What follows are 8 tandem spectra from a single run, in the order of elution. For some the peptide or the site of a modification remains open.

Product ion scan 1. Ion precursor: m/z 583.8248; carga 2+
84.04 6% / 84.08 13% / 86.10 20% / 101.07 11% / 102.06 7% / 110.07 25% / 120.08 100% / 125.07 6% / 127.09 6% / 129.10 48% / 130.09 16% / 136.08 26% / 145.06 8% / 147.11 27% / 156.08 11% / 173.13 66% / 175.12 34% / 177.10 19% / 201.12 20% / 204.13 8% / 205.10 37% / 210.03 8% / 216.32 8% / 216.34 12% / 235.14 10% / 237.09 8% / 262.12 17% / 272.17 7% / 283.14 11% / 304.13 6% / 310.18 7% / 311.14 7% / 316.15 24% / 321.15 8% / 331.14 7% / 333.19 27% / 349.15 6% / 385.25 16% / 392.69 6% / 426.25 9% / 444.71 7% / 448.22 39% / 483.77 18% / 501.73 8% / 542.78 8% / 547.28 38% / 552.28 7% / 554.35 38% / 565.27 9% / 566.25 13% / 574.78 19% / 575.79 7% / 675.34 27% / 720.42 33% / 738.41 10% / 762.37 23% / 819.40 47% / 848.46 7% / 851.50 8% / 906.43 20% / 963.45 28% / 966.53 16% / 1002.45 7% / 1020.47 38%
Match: SIDLKD(+57.02)KYK [45%]; alternatively SIDLKDK(+57.02)YK [15%]; alternatively SIDLK(+57.02)DKYK [15%]
Too few site-determining ions to place the modification firmly.
Marked peaks, taking the likeliest candidate:
84.04 6% (?) / 84.08 13% (imm K-NH3) / 86.10 20% (imm L/I) / 101.07 11% (?) / 102.06 7% (?) / 110.07 25% (?) / 120.08 100% (?) / 125.07 6% (?) / 127.09 6% (?) / 129.10 48% (y1-H2O) / 130.09 16% (y1-NH3) / 136.08 26% (imm Y) / 145.06 8% (?) / 147.11 27% (y1) / 156.08 11% (?) / 173.13 66% (a2) / 175.12 34% (?) / 177.10 19% (?) / 201.12 20% (b2) / 204.13 8% (?) / 205.10 37% (?) / 210.03 8% (?) / 216.32 8% (?) / 216.34 12% (?) / 235.14 10% (?) / 237.09 8% (?) / 262.12 17% (?) / 272.17 7% (?) / 283.14 11% (?) / 304.13 6% (?) / 310.18 7% (y2) / 311.14 7% (?) / 316.15 24% (b3) / 321.15 8% (?) / 331.14 7% (?) / 333.19 27% (?) / 349.15 6% (?) / 385.25 16% (?) / 392.69 6% (?) / 426.25 9% (y6(2+)) / 444.71 7% (?) / 448.22 39% (?) / 483.77 18% (y7(2+)) / 501.73 8% (?) / 542.78 8% (?) / 547.28 38% (?) / 552.28 7% (?) / 554.35 38% (?) / 565.27 9% (?) / 566.25 13% (?) / 574.78 19% (?) / 575.79 7% (?) / 675.34 27% (?) / 720.42 33% (?) / 738.41 10% (y5) / 762.37 23% (?) / 819.40 47% (?) / 848.46 7% (?) / 851.50 8% (y6) / 906.43 20% (?) / 963.45 28% (?) / 966.53 16% (y7) / 1002.45 7% (?) / 1020.47 38% (?)

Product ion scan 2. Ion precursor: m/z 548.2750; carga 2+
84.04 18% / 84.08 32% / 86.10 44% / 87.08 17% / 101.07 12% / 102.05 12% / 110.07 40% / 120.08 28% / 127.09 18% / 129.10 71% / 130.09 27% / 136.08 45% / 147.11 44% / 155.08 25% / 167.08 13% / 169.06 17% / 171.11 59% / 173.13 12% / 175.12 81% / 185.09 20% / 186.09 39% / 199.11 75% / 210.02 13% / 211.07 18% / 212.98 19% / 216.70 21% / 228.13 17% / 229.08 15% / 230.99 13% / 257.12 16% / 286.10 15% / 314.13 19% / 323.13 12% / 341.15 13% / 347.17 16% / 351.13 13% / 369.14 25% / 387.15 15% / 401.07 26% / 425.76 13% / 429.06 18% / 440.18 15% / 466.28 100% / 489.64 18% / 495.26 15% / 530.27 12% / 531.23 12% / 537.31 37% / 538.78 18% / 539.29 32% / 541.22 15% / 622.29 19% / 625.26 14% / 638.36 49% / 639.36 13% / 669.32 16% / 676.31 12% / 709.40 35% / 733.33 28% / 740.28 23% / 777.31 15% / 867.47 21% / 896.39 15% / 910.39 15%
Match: (+42.01)-ADGTATAPPPR [85%]
Modifications: acetylation on the N-terminus; Share of listed intensity explained: 27%; From protein: E3 ubiquitin-protein ligase HUWE1 (Huwe1, Q7TMY8); Protein's organism: Mus musculus
Marked peaks:
84.04 18% (?) / 84.08 32% (?) / 86.10 44% (?) / 87.08 17% (?) / 101.07 12% (?) / 102.05 12% (?) / 110.07 40% (?) / 120.08 28% (?) / 127.09 18% (?) / 129.10 71% (?) / 130.09 27% (?) / 136.08 45% (?) / 147.11 44% (?) / 155.08 25% (?) / 167.08 13% (?) / 169.06 17% (?) / 171.11 59% (?) / 173.13 12% (?) / 175.12 81% (y1) / 185.09 20% (?) / 186.09 39% (?) / 199.11 75% (?) / 210.02 13% (?) / 211.07 18% (b2-H2O) / 212.98 19% (?) / 216.70 21% (?) / 228.13 17% (?) / 229.08 15% (b2) / 230.99 13% (?) / 257.12 16% (?) / 286.10 15% (b3) / 314.13 19% (?) / 323.13 12% (?) / 341.15 13% (?) / 347.17 16% (?) / 351.13 13% (?) / 369.14 25% (b4-H2O) / 387.15 15% (b4) / 401.07 26% (?) / 425.76 13% (?) / 429.06 18% (?) / 440.18 15% (b5-H2O) / 466.28 100% (y4) / 489.64 18% (?) / 495.26 15% (?) / 530.27 12% (?) / 531.23 12% (?) / 537.31 37% (y5) / 538.78 18% (?) / 539.29 32% (?) / 541.22 15% (b6-H2O) / 622.29 19% (?) / 625.26 14% (?) / 638.36 49% (y6) / 639.36 13% (?) / 669.32 16% (?) / 676.31 12% (?) / 709.40 35% (y7) / 733.33 28% (?) / 740.28 23% (?) / 777.31 15% (?) / 867.47 21% (y9) / 896.39 15% (?) / 910.39 15% (?)

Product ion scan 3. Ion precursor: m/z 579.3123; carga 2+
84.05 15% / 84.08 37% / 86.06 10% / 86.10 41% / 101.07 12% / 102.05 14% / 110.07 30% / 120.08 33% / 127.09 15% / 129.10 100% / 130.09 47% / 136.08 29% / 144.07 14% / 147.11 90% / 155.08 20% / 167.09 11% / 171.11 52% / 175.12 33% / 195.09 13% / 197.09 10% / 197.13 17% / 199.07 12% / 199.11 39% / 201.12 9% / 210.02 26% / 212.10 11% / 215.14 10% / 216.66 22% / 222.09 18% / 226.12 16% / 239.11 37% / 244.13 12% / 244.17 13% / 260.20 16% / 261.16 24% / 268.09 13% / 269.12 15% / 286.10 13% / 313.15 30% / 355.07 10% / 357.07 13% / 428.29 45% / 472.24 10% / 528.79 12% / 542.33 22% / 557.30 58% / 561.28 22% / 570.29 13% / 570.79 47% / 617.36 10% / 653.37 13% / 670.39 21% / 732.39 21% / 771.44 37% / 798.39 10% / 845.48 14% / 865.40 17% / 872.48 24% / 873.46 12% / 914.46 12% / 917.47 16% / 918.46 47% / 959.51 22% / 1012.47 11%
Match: unknown

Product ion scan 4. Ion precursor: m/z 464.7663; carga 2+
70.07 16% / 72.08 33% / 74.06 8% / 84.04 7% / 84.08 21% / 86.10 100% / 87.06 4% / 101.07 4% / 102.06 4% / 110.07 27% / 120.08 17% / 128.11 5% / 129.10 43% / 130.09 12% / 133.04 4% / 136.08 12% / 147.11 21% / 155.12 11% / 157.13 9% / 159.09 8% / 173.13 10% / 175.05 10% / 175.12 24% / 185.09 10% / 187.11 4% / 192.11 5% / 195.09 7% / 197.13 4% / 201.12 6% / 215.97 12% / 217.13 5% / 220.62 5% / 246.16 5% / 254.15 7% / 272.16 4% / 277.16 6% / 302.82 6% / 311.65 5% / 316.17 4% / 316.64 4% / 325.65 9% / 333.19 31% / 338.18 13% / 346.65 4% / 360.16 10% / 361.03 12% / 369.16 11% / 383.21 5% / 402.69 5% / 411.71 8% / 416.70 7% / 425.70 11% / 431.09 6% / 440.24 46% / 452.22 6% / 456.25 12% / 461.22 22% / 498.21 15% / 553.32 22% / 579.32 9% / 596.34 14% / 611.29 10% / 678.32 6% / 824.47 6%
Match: no confident match

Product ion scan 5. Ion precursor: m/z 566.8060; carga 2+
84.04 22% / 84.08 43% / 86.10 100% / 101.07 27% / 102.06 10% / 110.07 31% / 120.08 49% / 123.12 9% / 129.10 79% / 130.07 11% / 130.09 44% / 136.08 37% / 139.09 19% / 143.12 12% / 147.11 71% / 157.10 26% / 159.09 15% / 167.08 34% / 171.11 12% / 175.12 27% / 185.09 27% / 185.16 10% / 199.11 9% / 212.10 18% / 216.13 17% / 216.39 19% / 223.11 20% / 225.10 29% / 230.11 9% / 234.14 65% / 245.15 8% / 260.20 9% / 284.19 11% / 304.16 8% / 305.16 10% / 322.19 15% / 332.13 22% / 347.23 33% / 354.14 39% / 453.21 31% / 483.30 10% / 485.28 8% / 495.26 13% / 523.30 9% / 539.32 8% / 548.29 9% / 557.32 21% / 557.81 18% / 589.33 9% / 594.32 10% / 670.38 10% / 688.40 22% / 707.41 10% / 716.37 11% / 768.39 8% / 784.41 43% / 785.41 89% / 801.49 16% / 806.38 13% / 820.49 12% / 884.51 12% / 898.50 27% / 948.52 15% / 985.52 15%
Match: (+42.01)-AAM(+15.99)IVNQLSK [85%]
Modifications: acetylation on the N-terminus and oxidation on M3; Share of listed intensity explained: 44%; From protein: Junction plakoglobin (Jup, Q02257); Protein's organism: Mus musculus
Marked peaks:
84.04 22% (imm Q-NH3) / 84.08 43% (imm K-NH3) / 86.10 100% (imm L/I) / 101.07 27% (imm Q) / 102.06 10% (?) / 110.07 31% (?) / 120.08 49% (?) / 123.12 9% (?) / 129.10 79% (y1-H2O) / 130.07 11% (?) / 130.09 44% (y1-NH3) / 136.08 37% (?) / 139.09 19% (?) / 143.12 12% (?) / 147.11 71% (y1) / 157.10 26% (a2) / 159.09 15% (?) / 167.08 34% (b2-H2O) / 171.11 12% (?) / 175.12 27% (?) / 185.09 27% (b2) / 185.16 10% (?) / 199.11 9% (?) / 212.10 18% (?) / 216.13 17% (y2-H2O) / 216.39 19% (?) / 223.11 20% (?) / 225.10 29% (?) / 230.11 9% (?) / 234.14 65% (y2) / 245.15 8% (?) / 260.20 9% (?) / 284.19 11% (?) / 304.16 8% (?) / 305.16 10% (?) / 322.19 15% (?) / 332.13 22% (b3) / 347.23 33% (y3) / 354.14 39% (?) / 453.21 31% (?) / 483.30 10% (?) / 485.28 8% (?) / 495.26 13% (?) / 523.30 9% (?) / 539.32 8% (?) / 548.29 9% (?) / 557.32 21% (?) / 557.81 18% (?) / 589.33 9% (y5) / 594.32 10% (?) / 670.38 10% (?) / 688.40 22% (y6) / 707.41 10% (?) / 716.37 11% (?) / 768.39 8% (?) / 784.41 43% (?) / 785.41 89% (?) / 801.49 16% (?) / 806.38 13% (?) / 820.49 12% (?) / 884.51 12% (?) / 898.50 27% (?) / 948.52 15% (y8) / 985.52 15% (?)

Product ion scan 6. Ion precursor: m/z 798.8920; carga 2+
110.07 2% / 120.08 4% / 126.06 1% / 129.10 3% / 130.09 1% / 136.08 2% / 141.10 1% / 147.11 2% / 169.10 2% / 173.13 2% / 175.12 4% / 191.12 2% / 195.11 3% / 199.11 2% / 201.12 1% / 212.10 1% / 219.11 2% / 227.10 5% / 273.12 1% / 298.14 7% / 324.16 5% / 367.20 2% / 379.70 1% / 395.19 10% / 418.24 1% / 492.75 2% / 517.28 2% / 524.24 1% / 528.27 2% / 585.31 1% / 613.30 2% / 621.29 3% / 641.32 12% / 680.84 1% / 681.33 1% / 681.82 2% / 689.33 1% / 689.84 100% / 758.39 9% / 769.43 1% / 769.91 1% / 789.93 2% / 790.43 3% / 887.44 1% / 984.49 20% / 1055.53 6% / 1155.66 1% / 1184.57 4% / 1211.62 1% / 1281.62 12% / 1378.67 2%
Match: none found

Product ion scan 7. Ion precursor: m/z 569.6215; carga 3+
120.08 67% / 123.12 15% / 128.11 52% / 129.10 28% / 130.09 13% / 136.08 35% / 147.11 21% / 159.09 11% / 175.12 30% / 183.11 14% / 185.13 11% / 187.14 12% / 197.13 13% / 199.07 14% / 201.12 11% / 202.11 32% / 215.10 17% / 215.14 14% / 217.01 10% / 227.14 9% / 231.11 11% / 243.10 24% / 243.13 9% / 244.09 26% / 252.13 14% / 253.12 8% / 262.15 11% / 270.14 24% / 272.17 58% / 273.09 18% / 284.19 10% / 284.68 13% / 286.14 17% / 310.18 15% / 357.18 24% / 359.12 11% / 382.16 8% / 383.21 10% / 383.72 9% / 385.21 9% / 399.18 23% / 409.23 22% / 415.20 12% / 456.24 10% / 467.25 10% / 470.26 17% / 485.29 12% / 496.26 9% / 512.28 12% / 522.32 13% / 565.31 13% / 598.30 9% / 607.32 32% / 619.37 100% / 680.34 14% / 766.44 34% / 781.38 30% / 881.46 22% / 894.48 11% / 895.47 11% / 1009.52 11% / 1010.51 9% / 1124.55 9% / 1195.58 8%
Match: (+42.01)-LNELADQDFPLHPR [80%]
Marked peaks:
120.08 67% (imm F) / 123.12 15% (?) / 128.11 52% (a1) / 129.10 28% (?) / 130.09 13% (?) / 136.08 35% (?) / 147.11 21% (?) / 159.09 11% (?) / 175.12 30% (y1) / 183.11 14% (?) / 185.13 11% (internal LA) / 187.14 12% (?) / 197.13 13% (?) / 199.07 14% (?) / 201.12 11% (?) / 202.11 32% (?) / 215.10 17% (?) / 215.14 14% (internal EL-CO) / 217.01 10% (?) / 227.14 9% (?) / 231.11 11% (?) / 243.10 24% (?) / 243.13 9% (internal EL) / 244.09 26% (internal NE) / 252.13 14% (b2-H2O) / 253.12 8% (b2-NH3) / 262.15 11% (?) / 270.14 24% (b2) / 272.17 58% (y2) / 273.09 18% (?) / 284.19 10% (?) / 284.68 13% (?) / 286.14 17% (?) / 310.18 15% (y5(2+)) / 357.18 24% (internal NEL) / 359.12 11% (internal DQD) / 382.16 8% (b3-NH3) / 383.21 10% (?) / 383.72 9% (y6(2+)) / 385.21 9% (?) / 399.18 23% (?) / 409.23 22% (y3) / 415.20 12% (?) / 456.24 10% (?) / 467.25 10% (?) / 470.26 17% (?) / 485.29 12% (?) / 496.26 9% (y8-H2O(2+)) / 512.28 12% (b4) / 522.32 13% (y4) / 565.31 13% (?) / 598.30 9% (y10(2+)) / 607.32 32% (?) / 619.37 100% (y5) / 680.34 14% (?) / 766.44 34% (y6) / 781.38 30% (?) / 881.46 22% (y7) / 894.48 11% (?) / 895.47 11% (?) / 1009.52 11% (y8) / 1010.51 9% (?) / 1124.55 9% (y9) / 1195.58 8% (y10)

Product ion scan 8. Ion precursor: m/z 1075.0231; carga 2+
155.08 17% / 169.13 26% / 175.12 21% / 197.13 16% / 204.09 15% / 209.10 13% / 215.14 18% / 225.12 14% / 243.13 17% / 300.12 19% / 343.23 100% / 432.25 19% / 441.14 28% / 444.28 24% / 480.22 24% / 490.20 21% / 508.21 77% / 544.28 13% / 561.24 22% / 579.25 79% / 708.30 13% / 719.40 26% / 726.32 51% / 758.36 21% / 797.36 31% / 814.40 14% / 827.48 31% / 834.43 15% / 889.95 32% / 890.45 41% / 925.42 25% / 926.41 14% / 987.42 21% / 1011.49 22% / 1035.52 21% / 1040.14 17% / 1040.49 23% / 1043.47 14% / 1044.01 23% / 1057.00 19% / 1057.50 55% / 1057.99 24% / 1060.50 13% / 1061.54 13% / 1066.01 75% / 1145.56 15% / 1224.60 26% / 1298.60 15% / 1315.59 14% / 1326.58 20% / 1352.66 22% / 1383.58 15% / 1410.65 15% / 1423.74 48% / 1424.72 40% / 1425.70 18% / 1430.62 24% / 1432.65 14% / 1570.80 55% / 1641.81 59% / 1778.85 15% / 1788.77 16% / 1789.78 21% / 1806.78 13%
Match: (+42.01)-EGAAHAFAQYNLDQFTPVK [75%]
Marked peaks:
155.08 17% (?) / 169.13 26% (internal PV-CO) / 175.12 21% (?) / 197.13 16% (internal PV) / 204.09 15% (?) / 209.10 13% (internal AH) / 215.14 18% (?) / 225.12 14% (?) / 243.13 17% (?) / 300.12 19% (b3) / 343.23 100% (y3) / 432.25 19% (?) / 441.14 28% (?) / 444.28 24% (y4) / 480.22 24% (a5) / 490.20 21% (b5-H2O) / 508.21 77% (b5) / 544.28 13% (?) / 561.24 22% (b6-H2O) / 579.25 79% (b6) / 708.30 13% (b7-H2O) / 719.40 26% (y6) / 726.32 51% (b7) / 758.36 21% (?) / 797.36 31% (b8) / 814.40 14% (?) / 827.48 31% (?) / 834.43 15% (y7) / 889.95 32% (y15(2+)) / 890.45 41% (y15(2+)+i) / 925.42 25% (b9) / 926.41 14% (?) / 987.42 21% (?) / 1011.49 22% (?) / 1035.52 21% (?) / 1040.14 17% (?) / 1040.49 23% (?) / 1043.47 14% (?) / 1044.01 23% (?) / 1057.00 19% (?) / 1057.50 55% (?) / 1057.99 24% (?) / 1060.50 13% (?) / 1061.54 13% (y9) / 1066.01 75% (prec-H2O(2+)) / 1145.56 15% (?) / 1224.60 26% (y10) / 1298.60 15% (b12-NH3) / 1315.59 14% (b12) / 1326.58 20% (?) / 1352.66 22% (y11) / 1383.58 15% (?) / 1410.65 15% (?) / 1423.74 48% (y12) / 1424.72 40% (?) / 1425.70 18% (?) / 1430.62 24% (b13) / 1432.65 14% (?) / 1570.80 55% (y13) / 1641.81 59% (y14) / 1778.85 15% (y15) / 1788.77 16% (b16-H2O) / 1789.78 21% (b16-NH3) / 1806.78 13% (b16)

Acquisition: Origin (species): Mus musculus. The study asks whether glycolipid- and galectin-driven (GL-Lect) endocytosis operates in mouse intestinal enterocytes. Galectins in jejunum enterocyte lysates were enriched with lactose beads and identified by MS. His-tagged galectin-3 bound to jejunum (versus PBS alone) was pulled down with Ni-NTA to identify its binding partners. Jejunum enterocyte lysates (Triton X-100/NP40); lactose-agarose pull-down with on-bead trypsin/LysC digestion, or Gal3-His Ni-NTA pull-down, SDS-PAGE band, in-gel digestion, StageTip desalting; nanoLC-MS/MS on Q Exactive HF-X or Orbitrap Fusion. Conditions of this sample: strain: C57BL/6; material: jejunum enterocytes. The digest was prepared with trypsin. Fragmentation: HCD.